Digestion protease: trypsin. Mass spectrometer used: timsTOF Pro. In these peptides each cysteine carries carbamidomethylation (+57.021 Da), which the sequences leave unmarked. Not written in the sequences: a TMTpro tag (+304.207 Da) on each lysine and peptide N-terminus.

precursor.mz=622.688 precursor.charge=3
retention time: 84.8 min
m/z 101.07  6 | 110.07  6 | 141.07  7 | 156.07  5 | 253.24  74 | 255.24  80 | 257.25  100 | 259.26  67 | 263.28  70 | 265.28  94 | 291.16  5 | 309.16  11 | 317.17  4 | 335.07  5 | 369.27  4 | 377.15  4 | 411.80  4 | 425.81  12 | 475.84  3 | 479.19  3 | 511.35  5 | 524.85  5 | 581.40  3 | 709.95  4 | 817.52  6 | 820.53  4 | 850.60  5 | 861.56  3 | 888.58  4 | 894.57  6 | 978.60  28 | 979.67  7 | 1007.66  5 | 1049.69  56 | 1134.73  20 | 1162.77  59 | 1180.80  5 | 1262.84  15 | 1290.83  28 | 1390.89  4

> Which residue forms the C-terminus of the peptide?
Aspartate [D].

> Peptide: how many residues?
Length: 11 residues.

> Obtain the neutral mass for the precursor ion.
First m/z − 1.00728, then × 3: 1865.042 Da.

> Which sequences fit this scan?
KIQALQQQADD
Assignment confidence: high

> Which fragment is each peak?
425.81 = b2++, 709.95 = b7++, 850.60 = b2, 1049.69 = b4, 1162.77 = b5, 1262.84 = a6, 1290.83 = b6

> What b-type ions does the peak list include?
b2, b4, b5, b6 and b7.

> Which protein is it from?
Tropomyosin 4 (Tpm4, A0A8C2QIX5), residues 13 to 23.

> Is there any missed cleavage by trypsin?
The number of missed sites is 1: after K1.